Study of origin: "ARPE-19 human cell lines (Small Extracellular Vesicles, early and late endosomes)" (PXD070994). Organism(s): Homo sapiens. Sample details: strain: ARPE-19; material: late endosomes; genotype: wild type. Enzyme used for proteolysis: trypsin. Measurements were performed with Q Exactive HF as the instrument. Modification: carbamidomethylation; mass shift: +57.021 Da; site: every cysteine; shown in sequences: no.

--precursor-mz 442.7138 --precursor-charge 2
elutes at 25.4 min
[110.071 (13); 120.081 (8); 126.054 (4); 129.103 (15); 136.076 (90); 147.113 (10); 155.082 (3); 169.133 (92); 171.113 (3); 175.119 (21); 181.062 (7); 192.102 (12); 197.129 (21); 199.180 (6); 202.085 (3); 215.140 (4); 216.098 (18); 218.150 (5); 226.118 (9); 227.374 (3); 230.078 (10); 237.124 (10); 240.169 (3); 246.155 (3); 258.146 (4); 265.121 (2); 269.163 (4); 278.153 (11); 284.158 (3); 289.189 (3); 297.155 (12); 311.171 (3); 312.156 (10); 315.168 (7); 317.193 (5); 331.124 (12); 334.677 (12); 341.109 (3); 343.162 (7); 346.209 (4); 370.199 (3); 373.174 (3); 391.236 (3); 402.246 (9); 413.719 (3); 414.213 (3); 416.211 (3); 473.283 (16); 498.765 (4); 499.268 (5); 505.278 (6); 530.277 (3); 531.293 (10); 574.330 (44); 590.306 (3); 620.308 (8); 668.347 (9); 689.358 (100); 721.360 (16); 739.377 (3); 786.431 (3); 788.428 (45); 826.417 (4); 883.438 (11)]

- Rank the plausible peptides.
  YTDNIMK
Conf.: 99%

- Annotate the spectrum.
  y1-H2O+ at 129.103, immonium Y at 136.076, y1+ at 147.113, a2+ at 237.124, b2+ at 265.121, y2+ at 278.153, y3+ at 391.236, y4+ at 505.278, y5+ at 620.308, y6+ at 721.360
Likely interfering peptide: SQLLGSAHEVQR, 3+, precursor 442.24. Ions: y1+ at 175.119, b2+ at 216.098, y3+ at 402.246, y4+ at 531.293, y5+ at 668.347, y7+ at 826.417, y8+ at 883.438